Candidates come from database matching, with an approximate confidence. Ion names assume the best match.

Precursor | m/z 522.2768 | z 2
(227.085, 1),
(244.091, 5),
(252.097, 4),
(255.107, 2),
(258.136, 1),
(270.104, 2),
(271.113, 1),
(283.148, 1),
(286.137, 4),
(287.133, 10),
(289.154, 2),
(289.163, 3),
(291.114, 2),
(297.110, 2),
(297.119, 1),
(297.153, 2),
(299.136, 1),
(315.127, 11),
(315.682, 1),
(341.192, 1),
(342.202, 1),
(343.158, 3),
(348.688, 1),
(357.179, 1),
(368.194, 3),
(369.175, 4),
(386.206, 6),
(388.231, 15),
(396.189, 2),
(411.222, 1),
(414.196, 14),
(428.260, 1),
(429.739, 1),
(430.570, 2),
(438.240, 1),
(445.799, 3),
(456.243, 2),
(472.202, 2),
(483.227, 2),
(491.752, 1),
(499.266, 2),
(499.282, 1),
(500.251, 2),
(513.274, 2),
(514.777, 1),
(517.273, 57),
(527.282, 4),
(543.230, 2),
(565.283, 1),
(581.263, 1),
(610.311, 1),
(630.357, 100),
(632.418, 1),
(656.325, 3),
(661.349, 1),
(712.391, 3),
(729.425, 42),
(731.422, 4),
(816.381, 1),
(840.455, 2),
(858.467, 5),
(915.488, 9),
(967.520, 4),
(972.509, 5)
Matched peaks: 289.163 (y2) | 388.231 (y3) | 517.273 (y4) | 630.357 (y5) | 315.682 (y5^2) | 729.425 (y6) | 858.467 (y7) | 429.739 (y7^2) | 915.488 (y8) | 972.509 (y9) | 315.127 (b4) | 414.196 (b5) | 527.282 (b6) | 656.325 (b7) | 499.266 (y4-H2O) | 500.251 (y4-NH3) | 840.455 (y7-H2O) | 297.119 (b4-H2O) | 396.189 (b5-H2O) | 287.133 (a4) | 386.206 (a5) | 513.274 (parent-H2O^2) | 244.091 (int GGE) | 286.137 (int GEV) | 342.202 (int EVI) | 343.158 (int EVN) | 456.243 (int IEVN)
Assignment: AGGEVIEVNR
Probability: 99%
Not ruled out: none
Molecular formula: C43H74N14O16
Calculated monoisotopic mass: 1042.5407 Da
Share of listed intensity explained: 82%
Backbone bonds with an ion: 8 of 9
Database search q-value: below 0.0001
Protein's organism: Caulobacter vibrioides
Measured neutral mass: 1042.539 Da

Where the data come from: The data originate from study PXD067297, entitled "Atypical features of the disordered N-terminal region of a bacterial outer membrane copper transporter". Sample from Caulobacter vibrioides NA1000. Sample conditions: strain: NA1000; medium: PYE. Proteolytic enzyme: trypsin. Spectra were acquired on timsTOF Pro.